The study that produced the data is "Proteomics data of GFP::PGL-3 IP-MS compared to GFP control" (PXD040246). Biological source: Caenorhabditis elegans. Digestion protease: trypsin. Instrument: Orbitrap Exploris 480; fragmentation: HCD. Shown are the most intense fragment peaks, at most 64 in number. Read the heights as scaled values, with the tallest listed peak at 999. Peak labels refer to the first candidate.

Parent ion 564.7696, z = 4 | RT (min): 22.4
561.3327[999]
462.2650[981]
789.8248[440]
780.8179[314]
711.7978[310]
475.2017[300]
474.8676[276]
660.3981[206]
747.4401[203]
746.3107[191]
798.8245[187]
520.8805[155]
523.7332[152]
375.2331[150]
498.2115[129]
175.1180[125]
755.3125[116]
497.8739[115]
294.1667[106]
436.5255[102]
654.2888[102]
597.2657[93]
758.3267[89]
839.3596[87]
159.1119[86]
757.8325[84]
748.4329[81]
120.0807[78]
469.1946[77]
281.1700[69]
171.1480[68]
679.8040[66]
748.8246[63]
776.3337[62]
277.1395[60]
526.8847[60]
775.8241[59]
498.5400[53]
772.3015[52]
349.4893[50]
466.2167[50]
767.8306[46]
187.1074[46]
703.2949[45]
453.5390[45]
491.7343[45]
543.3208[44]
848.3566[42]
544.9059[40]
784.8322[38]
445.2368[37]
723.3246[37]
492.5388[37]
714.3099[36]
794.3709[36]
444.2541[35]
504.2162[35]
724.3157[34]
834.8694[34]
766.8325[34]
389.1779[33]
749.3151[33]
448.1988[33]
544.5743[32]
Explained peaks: 175.1180 [y(1)], 375.2331 [y(3)], 462.2650 [y(4)], 561.3327 [y(5)], 281.1700 [y(5)^2], 660.3981 [y(6)], 747.4401 [y(7)], 294.1667 [b(2)], 794.3709 [b(6)], 466.2167 [b(7)^2], 523.7332 [b(8)^2], 349.4893 [b(8)^3], 597.2657 [b(9)^2], 654.2888 [b(10)^2], 436.5255 [b(10)^3], 711.7978 [b(11)^2], 474.8676 [b(11)^3], 755.3125 [b(12)^2], 798.8245 [b(13)^2], 848.3566 [b(14)^2], 444.2541 [y(4)-18], 445.2368 [y(4)-17], 543.3208 [y(5)-18], 723.3246 [y(13)-17^2], 277.1395 [b(2)-17], 187.1074 [b(3)-18^2], 389.1779 [b(6)-17^2], 746.3107 [b(12)-18^2], 789.8248 [b(13)-18^2], 839.3596 [b(14)-18^2], 120.0807 [F immonium], 475.2017 [b(11)^3 M+1]
Suggested sequence: HRPQM[Oxidation]QHDFNDSSVVSSIR, 0.99
Modifications: oxidation on M5
Calculated mass: 2255.0502 Da
Cleavages seen: 13 of 18
Protein match: Serine/threonine-protein phosphatase 6 regulatory subunit (saps-1, B2D6K9)
Location: 513-531
Species: Caenorhabditis elegans
Precursor neutral mass: 2255.049 Da
Order not shown by the fragments: H1-R2, P3-Q6, S17-I18